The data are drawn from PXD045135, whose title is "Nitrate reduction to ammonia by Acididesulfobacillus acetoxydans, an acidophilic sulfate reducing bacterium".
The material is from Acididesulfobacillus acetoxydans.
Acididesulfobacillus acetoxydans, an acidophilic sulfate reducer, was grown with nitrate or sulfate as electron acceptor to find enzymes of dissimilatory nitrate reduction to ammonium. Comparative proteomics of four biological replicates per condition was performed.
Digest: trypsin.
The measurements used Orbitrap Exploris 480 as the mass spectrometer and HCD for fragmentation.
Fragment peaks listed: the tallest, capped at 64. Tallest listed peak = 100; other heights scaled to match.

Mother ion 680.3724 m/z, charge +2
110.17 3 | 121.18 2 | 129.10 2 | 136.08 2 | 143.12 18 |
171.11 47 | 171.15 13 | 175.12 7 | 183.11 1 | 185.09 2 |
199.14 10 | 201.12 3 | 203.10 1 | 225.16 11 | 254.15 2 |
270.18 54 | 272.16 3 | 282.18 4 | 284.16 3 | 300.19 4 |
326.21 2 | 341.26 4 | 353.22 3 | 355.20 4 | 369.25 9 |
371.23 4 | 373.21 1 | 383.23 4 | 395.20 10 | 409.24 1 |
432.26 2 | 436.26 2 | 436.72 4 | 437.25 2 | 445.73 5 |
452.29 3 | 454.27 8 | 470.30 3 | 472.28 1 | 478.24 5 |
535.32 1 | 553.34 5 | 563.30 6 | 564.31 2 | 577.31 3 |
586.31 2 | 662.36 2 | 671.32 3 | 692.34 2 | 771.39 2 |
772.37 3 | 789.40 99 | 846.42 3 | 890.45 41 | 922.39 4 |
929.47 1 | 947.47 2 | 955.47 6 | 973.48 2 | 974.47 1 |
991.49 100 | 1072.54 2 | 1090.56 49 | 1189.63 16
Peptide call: AVVVTTPEMSAVR [0.99]
Mods: none
Formula: C58H102N16O19S
Calculated monoisotopic mass: 1358.7228 Da
Precursor error: +5.5 ppm
Backbone bonds with an ion: 9 of 12
Species: Acididesulfobacillus acetoxydans
Neutral mass: 1358.730 Da
Residues the ladder does not order: A1-V2, S10-V12
Ion assignments: 991.49 (y(9)), 789.40 (y(7)), 270.18 (b(3)), 1090.56 (y(10)), 171.11 (b(2)), 890.45 (y(8)), 143.12 (a(2)), 1189.63 (y(11)), 171.15 (int. VV-CO), 199.14 (int. VV), 395.20 (y(7) 2+), 369.25 (b(4)), 175.12 (y(1)), 563.30 (y(5)), 445.73 (y(8) 2+), 553.34 (b(6)-H2O), 282.18 (int. VVT-H2O), 341.26 (a(4)), 436.72 (y(8)-H2O 2+), 300.19 (int. VVT), 201.12 (int. VT), 452.29 (b(5)-H2O), 470.30 (b(5)), 772.37 (y(7)-NH3), 586.31 (y(11)-H2O 2+), 185.09 (int. TT-H2O), 973.48 (y(9)-H2O), 1072.54 (y(10)-H2O), 432.26 (y(4)), 692.34 (y(6)), 771.39 (y(7)-H2O), 183.11 (int. VT-H2O), 974.47 (y(9)-NH3), 203.10 (int. TT)